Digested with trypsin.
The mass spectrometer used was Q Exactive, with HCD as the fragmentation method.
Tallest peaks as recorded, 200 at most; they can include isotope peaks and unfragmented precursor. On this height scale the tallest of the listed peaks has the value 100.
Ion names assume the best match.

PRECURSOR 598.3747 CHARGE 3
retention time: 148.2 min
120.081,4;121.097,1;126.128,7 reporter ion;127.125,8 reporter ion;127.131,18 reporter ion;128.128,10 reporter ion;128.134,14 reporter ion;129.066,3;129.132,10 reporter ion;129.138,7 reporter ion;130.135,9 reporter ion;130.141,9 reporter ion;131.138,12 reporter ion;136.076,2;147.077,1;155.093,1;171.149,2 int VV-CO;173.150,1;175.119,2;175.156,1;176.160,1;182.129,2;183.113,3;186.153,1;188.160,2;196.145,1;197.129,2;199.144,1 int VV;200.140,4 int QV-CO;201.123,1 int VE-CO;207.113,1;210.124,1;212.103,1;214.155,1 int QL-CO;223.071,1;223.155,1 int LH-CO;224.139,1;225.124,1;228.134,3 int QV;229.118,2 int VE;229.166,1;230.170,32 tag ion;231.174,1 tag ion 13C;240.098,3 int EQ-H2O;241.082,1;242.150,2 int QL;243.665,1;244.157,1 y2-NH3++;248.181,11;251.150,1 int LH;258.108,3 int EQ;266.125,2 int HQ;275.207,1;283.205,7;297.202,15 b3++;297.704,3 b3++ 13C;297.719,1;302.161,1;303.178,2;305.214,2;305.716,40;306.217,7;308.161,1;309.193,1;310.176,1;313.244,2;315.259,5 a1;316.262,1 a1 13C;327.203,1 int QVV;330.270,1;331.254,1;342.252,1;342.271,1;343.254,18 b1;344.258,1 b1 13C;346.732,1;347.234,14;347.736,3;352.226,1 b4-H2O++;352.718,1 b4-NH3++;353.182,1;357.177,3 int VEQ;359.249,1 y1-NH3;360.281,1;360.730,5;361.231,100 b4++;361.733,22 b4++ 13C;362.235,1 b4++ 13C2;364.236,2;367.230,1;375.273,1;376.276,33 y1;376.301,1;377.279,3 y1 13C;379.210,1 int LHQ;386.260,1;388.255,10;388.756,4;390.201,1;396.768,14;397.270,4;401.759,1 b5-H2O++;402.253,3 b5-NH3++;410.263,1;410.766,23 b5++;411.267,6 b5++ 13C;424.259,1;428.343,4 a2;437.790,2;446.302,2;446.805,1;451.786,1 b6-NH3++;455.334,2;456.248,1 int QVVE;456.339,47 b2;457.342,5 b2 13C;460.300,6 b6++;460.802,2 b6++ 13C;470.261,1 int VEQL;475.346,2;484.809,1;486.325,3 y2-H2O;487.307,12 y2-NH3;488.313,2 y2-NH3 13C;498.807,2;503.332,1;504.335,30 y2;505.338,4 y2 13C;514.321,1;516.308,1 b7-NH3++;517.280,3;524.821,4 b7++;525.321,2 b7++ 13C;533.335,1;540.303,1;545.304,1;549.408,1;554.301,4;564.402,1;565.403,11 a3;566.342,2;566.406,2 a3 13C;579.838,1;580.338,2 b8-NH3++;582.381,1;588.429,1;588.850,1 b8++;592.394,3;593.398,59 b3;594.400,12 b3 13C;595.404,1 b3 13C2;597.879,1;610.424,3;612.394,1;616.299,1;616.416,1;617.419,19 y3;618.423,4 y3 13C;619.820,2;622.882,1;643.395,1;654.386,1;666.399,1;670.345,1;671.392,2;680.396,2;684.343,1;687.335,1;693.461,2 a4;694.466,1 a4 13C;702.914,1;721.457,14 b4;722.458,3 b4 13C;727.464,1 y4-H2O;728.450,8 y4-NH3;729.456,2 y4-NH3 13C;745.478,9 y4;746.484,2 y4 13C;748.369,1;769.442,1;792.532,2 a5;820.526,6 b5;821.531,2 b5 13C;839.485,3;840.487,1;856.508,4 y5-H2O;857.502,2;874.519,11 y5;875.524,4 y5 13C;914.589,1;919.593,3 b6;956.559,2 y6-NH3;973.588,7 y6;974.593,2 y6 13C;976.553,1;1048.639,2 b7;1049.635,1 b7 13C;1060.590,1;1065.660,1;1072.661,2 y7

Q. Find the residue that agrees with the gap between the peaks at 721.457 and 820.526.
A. They sit 99.069 apart, and that matches valine (V) (residue mass 99.068).

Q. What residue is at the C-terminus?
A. That is lysine (K).

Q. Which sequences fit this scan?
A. (+229.16)-LLHQVVEQLQK(+229.16)
Confidence: 99%

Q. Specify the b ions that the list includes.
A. b1, b2, b3, b4, b5, b6, b7 and b8.